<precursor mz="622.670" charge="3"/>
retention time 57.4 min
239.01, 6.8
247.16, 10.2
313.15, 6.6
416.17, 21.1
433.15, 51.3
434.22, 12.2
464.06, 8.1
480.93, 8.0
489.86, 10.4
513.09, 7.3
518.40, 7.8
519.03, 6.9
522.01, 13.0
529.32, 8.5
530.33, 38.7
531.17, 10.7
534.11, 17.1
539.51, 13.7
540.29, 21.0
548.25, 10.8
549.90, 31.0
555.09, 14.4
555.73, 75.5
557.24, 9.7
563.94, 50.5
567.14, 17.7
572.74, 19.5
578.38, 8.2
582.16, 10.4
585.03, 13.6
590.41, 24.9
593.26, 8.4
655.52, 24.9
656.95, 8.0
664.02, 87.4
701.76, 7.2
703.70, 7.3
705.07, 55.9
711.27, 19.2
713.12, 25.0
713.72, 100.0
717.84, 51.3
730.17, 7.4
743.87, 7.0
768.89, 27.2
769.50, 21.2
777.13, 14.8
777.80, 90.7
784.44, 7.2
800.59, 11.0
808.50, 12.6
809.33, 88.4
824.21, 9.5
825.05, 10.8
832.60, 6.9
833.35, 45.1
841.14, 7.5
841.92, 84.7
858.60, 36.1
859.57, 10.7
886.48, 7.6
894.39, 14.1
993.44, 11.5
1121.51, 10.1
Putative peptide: AIQKVFARQIYDSRGN
P(correct): 99%
Formula: C82H132N26O24; Cleavages seen: 10 of 15; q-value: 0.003; From protein: Enolase 1-1 (eno101, P40370); Location: 2-17; Measured neutral mass: 1864.988 Da; Cleavage: one end was not made by the enzyme
Identified fragments: 713.72 is y12++ | 777.80 is y13++ | 664.02 is y11++ | 841.92 is y14++ | 433.15 is y4 | 717.84 is b12++ | 858.60 is b15-H2O++ | 590.41 is y10++ | 416.17 is y4-NH3 | 540.29 is b5 | 711.27 is y6 | 555.09 is y9++ | 522.01 is b9++ | 434.22 is y4 13C | 548.25 is y5 | 824.21 is y7 | 578.38 is b10++ | 832.60 is y14-H2O++ | 313.15 is b3

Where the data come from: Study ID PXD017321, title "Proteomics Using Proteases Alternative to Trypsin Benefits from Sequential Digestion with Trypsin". Sample from Schizosaccharomyces pombe OY26. Conditions of this sample: strain: oy26; material: whole cell lysate; extract: in-gel digest with GluC. Digestion of the proteins employed Glu-C. Instrument and fragmentation method: LTQ Orbitrap Elite, CID. MS2 resolution: low (0.5 m/z tolerance).